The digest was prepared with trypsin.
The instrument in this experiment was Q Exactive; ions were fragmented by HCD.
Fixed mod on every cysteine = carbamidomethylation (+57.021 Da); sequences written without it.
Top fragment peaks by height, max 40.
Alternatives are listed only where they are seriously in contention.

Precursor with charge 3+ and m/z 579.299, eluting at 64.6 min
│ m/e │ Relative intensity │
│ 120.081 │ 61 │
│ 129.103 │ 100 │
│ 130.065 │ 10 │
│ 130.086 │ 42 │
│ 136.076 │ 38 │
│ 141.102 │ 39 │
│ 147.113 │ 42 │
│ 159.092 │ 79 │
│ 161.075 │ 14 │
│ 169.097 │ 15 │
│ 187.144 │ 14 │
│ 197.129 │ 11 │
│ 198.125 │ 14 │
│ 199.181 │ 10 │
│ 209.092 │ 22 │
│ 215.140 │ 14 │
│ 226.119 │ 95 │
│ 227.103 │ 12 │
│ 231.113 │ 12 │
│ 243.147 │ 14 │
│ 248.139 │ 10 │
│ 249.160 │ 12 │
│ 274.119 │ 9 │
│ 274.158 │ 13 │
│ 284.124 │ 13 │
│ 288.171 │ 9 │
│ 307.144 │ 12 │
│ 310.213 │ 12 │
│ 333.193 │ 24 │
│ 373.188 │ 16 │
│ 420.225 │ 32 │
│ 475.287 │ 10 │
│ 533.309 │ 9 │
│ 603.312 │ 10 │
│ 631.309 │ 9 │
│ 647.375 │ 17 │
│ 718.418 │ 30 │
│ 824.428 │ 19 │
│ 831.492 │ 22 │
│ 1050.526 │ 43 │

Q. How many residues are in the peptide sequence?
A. A total of 15 residues.

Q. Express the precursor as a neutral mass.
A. It is 1734.875 Da, since (m/z − 1.00728) × 3 gives that value.

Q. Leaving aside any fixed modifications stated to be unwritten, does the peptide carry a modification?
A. No modifications to list.

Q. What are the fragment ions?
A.
147.113 y1
333.193 y2
420.225 y3
533.309 y4
824.428 y7
1050.526 y9
169.097 b2
129.103 y1-H2O
130.086 y1-NH3
141.102 a2
198.125 internal PQ-CO
209.092 internal PE-H2O
226.119 internal PQ
227.103 internal PE
243.147 internal NK
274.119 internal SW
284.124 internal PEG
373.188 internal PQF
631.309 internal PEGSFL
120.081 immonium F
159.092 immonium W

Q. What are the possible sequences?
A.
#1 APQFNKPEGSFLSWK [very high, 99%]

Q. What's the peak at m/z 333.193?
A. The signal at m/z 333.193 corresponds to y2, namely the last 2 residues (WK), charge 1+.